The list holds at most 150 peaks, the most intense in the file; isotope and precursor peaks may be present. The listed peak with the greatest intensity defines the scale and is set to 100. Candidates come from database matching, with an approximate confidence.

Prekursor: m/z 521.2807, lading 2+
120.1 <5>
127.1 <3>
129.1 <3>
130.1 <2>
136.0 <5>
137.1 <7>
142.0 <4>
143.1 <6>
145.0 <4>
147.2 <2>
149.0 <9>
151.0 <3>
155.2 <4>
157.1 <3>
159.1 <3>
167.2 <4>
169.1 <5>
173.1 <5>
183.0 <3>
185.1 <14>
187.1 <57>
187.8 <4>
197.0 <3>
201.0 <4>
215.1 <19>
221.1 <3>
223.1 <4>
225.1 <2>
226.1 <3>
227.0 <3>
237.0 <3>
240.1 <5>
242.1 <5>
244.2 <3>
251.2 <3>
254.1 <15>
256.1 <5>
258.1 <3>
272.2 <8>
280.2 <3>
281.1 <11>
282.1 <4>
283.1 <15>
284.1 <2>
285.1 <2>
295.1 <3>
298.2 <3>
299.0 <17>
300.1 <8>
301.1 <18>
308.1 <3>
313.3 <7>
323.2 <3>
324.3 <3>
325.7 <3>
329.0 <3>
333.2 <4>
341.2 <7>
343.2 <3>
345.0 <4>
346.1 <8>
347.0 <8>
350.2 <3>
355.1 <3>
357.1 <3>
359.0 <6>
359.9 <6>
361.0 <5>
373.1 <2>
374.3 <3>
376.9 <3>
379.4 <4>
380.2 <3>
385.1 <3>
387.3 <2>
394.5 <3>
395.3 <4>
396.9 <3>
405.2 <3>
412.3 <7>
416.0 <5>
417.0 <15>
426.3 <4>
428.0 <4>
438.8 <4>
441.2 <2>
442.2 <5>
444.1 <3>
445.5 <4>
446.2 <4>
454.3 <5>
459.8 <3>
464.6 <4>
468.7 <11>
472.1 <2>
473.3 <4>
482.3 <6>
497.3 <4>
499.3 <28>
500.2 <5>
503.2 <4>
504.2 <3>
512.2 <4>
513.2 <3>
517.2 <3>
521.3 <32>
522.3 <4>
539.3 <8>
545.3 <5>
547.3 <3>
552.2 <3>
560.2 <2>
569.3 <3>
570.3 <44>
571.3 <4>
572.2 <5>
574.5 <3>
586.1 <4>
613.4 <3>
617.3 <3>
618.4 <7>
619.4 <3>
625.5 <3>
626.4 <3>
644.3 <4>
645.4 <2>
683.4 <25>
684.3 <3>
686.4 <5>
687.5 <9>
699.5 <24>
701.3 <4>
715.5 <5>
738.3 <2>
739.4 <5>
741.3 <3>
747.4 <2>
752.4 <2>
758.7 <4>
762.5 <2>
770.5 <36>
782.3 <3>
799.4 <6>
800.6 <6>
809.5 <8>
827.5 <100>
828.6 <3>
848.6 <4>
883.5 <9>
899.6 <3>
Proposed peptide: DVGSLASVQR(+10.01), probability 0.99
Formula: C36[13C]6H74N10[15N]4O16; Calculated monoisotopic mass: 1040.5490 Da; Precursor error: -2.1 ppm; Bonds covered: 8 of 9; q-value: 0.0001; Protein: Epiplakin (EPPK1, P58107); Residues: 595-604; Taxon: Homo sapiens; Precursor neutral mass: 1040.547 Da; Residues whose order the peaks leave open: D1-V2
Peak identities: 185.1 y(1), 187.1 a(2), 215.1 b(2), 244.2 a(3), 254.1 b(3)-H2O, 272.2 b(3), 313.3 y(2), 341.2 b(4)-H2O, 412.3 y(3), 454.3 b(5)-H2O, 499.3 y(4), 500.2 y(4) isotope, 570.3 y(5), 571.3 y(5) isotope, 683.4 y(6), 684.3 y(6) isotope, 752.4 y(7)-H2O, 770.5 y(7), 809.5 y(8)-H2O, 827.5 y(8), 828.6 y(8) isotope

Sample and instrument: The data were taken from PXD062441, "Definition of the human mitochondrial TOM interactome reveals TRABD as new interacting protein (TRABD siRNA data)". Sample organism: Homo sapiens. The sample: strain: HEK293 Flp-In T-REx; material: whole cell lysate; medium: SILAC DMEM high glucose with 10% dialyzed FBS; time: 72 h after siRNA transfection; silac mix: TRABD siRNA versus non-targeting siRNA. Enzyme used for proteolysis: trypsin. Fragment spectra were generated by HCD and measured on Orbitrap Ascend. Fragments were measured at unit resolution, so match them within 0.5 m/z.